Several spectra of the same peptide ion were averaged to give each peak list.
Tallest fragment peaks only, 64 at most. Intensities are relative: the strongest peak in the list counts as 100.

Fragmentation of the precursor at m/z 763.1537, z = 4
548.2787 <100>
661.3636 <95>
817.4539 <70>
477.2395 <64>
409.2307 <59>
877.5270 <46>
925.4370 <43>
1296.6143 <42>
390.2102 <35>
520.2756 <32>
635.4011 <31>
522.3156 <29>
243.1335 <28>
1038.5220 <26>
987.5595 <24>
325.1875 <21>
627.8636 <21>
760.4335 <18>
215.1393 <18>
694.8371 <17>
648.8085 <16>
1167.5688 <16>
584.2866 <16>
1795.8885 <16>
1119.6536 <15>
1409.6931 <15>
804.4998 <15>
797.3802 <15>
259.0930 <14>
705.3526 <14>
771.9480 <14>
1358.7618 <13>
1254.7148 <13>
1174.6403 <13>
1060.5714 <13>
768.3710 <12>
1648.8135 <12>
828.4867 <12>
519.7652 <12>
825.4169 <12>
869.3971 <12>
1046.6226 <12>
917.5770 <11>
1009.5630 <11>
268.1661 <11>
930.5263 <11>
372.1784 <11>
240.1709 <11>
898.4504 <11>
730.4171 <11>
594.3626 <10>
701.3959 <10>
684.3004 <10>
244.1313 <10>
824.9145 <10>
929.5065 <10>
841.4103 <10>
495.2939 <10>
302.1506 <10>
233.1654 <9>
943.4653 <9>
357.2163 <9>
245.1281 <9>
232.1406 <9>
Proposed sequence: DKIYPIAQC[+57.0215]NNAFIFPGIGLGVIASGASR (secure)
Modifications: carbamidomethylation on C9
Elemental formula: C138H217N37O39S
Matched intensity: 55%
Residues the ladder does not order: D1-K2, P5-I6, A7-Q8, C9-A12, P16-I18, G26-R29
Annotated peaks: 390.2102 is y4, 477.2395 is y5, 548.2787 is y6, 661.3636 is y7, 760.4335 is y8, 817.4539 is y9, 409.2307 is y9²⁺, 930.5263 is y10, 987.5595 is y11, 1254.7148 is y14, 627.8636 is y14²⁺, 701.3959 is y15²⁺, 244.1313 is b2, 357.2163 is b3, 520.2756 is b4, 730.4171 is b6, 929.5065 is b8, 694.8371 is b12²⁺, 768.3710 is b13²⁺, 1648.8135 is b14, 824.9145 is b14²⁺, 1795.8885 is b15, 898.4504 is b15²⁺, 245.1281 is y2-NH3, 268.1661 is internal PGI, 302.1506 is internal FPG, 325.1875 is internal PGIG, 495.2939 is internal PGIGLG, 825.4169 is b14²⁺+i

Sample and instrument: The material is from Escherichia coli. Fragmentation was carried out by HCD.